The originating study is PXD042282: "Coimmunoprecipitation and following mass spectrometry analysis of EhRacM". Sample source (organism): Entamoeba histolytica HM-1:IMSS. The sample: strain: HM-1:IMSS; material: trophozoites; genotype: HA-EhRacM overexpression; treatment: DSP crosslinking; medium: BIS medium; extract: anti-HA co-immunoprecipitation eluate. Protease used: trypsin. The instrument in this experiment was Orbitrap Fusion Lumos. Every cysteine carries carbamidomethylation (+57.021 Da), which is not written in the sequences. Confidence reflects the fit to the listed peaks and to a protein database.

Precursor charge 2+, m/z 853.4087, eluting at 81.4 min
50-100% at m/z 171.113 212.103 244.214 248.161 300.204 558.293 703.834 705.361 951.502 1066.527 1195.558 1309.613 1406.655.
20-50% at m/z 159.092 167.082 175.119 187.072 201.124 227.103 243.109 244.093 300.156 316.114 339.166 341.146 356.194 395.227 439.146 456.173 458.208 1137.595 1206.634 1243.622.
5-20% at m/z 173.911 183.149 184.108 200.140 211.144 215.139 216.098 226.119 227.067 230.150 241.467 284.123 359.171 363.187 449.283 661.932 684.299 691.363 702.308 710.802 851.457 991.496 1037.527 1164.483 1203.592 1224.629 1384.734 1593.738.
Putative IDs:
1. IGEPNEDVFFYFTK (99%)
Molecular formula: C82H112N16O24 | Theoretical neutral mass: 1704.8035 Da | Error: -0.4 ppm | Intensity explained: 46% | Organism: Entamoeba histolytica | Precursor neutral mass: 1704.803 Da | Residues whose order the peaks leave open: I1-G2, V8-F9, T13-K14
Peak annotations:
171.113 → b2+
230.150 → y2-H2O+
248.161 → y2+
284.123 → GEP internal
300.156 → b3+
341.146 → EPN internal
395.227 → y3+
456.173 → PNED internal
458.208 → FFY internal
558.293 → y4+
702.308 → PNEDVF internal
703.834 → y11++
705.361 → y5+
951.502 → y7+
1066.527 → y8+
1195.558 → y9+
1309.613 → y10+
1406.655 → y11+